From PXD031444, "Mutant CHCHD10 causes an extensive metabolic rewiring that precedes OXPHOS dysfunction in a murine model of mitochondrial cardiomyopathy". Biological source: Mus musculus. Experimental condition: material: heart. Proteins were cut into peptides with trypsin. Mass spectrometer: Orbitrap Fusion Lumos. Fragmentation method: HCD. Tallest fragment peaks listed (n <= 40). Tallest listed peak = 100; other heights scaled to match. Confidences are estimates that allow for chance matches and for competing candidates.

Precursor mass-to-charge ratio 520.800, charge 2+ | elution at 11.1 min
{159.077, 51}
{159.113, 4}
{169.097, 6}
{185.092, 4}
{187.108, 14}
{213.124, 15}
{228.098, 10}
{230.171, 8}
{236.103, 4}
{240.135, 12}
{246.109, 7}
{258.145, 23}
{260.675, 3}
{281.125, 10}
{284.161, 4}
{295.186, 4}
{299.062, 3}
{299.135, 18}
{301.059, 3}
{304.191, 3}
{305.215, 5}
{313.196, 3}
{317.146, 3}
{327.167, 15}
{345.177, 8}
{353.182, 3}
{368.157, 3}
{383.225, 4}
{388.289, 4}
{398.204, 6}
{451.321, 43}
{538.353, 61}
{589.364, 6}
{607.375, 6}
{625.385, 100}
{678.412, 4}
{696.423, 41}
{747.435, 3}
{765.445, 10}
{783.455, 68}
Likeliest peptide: SAVSASSK[TMTpro]
P(correct): 99%
Mods: a TMTpro tag on K8; Molecular formula: C37[13C]7H78N10[15N]2O16; Theoretical neutral mass: 1039.5834 Da; Matched intensity: 83%; Protein: Cytochrome b-c1 complex subunit 7 (Uqcrb, Q9D855); Precursor neutral mass: 1039.585 Da
Fragment matches: b2 = 159.08; int VS-CO = 159.11; int VS-H2O = 169.10; int VS = 187.11; int SAS-H2O = 228.10; b3-H2O = 240.14; int SAS = 246.11; b3 = 258.15; cleaved tag = 305.22; b4-H2O = 327.17; b4 = 345.18; y5-H2O++ = 383.23; b5-H2O = 398.20; y1 = 451.32; y2 = 538.35; y3-H2O = 607.38; y3 = 625.39; y4-H2O = 678.41; y4 = 696.42; y5-H2O = 765.45; y5 = 783.46